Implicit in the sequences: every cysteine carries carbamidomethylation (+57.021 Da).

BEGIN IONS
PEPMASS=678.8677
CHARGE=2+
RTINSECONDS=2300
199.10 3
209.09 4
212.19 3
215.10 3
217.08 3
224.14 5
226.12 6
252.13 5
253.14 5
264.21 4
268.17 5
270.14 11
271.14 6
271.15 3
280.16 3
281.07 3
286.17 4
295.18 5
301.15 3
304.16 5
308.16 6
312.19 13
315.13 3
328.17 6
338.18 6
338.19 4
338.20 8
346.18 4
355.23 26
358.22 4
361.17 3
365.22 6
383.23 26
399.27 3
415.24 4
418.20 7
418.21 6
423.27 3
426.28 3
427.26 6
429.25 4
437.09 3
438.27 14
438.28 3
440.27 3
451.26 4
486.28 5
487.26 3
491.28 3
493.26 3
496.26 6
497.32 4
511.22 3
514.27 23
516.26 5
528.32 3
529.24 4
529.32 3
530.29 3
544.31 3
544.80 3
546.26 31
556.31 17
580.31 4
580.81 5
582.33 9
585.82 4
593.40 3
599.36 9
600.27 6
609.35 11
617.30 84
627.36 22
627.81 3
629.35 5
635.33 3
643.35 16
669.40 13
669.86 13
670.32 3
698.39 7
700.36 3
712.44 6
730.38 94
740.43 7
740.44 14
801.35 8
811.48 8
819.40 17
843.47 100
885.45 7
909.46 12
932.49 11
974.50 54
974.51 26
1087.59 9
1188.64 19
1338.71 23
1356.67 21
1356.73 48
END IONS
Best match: APTLMLLAQNER
Confidence in the match: high
Theoretical neutral mass: 1355.7231 Da
Precursor mass error: -1.7 ppm
Cleavages seen: 10 of 11
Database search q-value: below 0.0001
Source protein: DNA polymerase III subunit alpha (dnaE1, B8GWS6)
Protein positions: 89-100
Order taken from the database: E11-R12
Ions assigned: 270.14: b3; 304.16: y2; 312.19: int. PTL; 355.23: a4; 358.22: int. LML; 365.22: b4-H2O; 383.23: b4; 418.20: y3; 486.28: a5; 496.26: b5-H2O; 514.27: b5; 529.24: y4-NH3; 544.31: y9++; 544.80: y9++ 13C; 546.26: y4; 585.82: y10-H2O++; 599.36: a6; 600.27: y5-NH3; 609.35: b6-H2O; 617.30: y5; 627.36: b6; 643.35: y11++; 669.40: int. PTLMLL; 669.86: precursor-H2O++; 712.44: a7; 730.38: y6; 740.44: b7; 811.48: b8; 843.47: y7; 974.51: y8; 1087.59: y9; 1188.64: y10; 1356.73: precursor

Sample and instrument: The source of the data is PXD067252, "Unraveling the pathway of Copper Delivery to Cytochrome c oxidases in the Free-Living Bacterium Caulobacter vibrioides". The sample under study is from Caulobacter vibrioides NA1000. The sample: strain: NA1000; material: whole cells. The proteins underwent trypsin digestion. The measurements were made on timsTOF Pro.